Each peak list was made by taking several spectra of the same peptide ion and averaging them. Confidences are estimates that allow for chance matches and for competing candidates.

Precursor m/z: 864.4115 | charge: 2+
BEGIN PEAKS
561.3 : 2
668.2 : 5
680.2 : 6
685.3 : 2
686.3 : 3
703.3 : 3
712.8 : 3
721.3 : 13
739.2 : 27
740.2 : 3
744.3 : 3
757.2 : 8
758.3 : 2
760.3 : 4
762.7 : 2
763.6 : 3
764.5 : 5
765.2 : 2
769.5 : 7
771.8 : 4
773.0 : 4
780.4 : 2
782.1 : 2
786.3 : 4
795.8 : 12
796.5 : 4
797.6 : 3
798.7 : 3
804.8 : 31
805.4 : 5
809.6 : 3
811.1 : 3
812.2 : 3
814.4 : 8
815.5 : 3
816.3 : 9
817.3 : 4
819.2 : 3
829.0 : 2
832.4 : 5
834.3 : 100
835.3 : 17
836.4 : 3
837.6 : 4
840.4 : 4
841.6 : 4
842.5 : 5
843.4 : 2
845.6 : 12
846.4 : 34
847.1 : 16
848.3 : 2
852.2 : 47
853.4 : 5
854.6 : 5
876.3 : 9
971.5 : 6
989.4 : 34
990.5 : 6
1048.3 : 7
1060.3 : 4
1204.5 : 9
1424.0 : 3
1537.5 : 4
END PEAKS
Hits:
  SSM[Oxidation]TTGSALPVDGGFLAT (confidence 0.90)
Formula: C73H118N18O28S; Cleavages seen: 5 of 17; Protein match: L-xylulose reductase (Dcxr, Q920P0); Organism: Rattus norvegicus; Residues the ladder does not order: S1-T5, G6-S7, P10-V11, D12-T18
Identified fragments:
BEGIN PEAKS
561.3 : 2 (?)
668.2 : 5 (b7+)
680.2 : 6 (y7+)
685.3 : 2 (?)
686.3 : 3 (?)
703.3 : 3 (?)
712.8 : 3 (?)
721.3 : 13 (b8-H2O+)
739.2 : 27 (b8+)
740.2 : 3 (b8+ iso1)
744.3 : 3 (?)
757.2 : 8 (?)
758.3 : 2 (?)
760.3 : 4 (?)
762.7 : 2 (?)
763.6 : 3 (?)
764.5 : 5 (?)
765.2 : 2 (?)
769.5 : 7 (?)
771.8 : 4 (?)
773.0 : 4 (?)
780.4 : 2 (?)
782.1 : 2 (?)
786.3 : 4 (?)
795.8 : 12 (?)
796.5 : 4 (?)
797.6 : 3 (?)
798.7 : 3 (?)
804.8 : 31 (?)
805.4 : 5 (?)
809.6 : 3 (?)
811.1 : 3 (?)
812.2 : 3 (?)
814.4 : 8 (?)
815.5 : 3 (?)
816.3 : 9 (?)
817.3 : 4 (?)
819.2 : 3 (?)
829.0 : 2 (?)
832.4 : 5 (?)
834.3 : 100 (b9-H2O+)
835.3 : 17 (b9-H2O+ iso1)
836.4 : 3 (?)
837.6 : 4 (?)
840.4 : 4 (?)
841.6 : 4 (?)
842.5 : 5 (?)
843.4 : 2 (?)
845.6 : 12 (?)
846.4 : 34 (?)
847.1 : 16 (?)
848.3 : 2 (?)
852.2 : 47 (b9+)
853.4 : 5 (?)
854.6 : 5 (?)
876.3 : 9 (y9+)
971.5 : 6 (y10-H2O+)
989.4 : 34 (y10+)
990.5 : 6 (y10+ iso1)
1048.3 : 7 (b11+)
1060.3 : 4 (?)
1204.5 : 9 (y13+)
1424.0 : 3 (?)
1537.5 : 4 (?)
END PEAKS

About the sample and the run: In terms of species, the sample is from Rattus norvegicus. The experiment used CID for fragmentation. Low-resolution MS/MS; allow 0.5 m/z on fragment masses.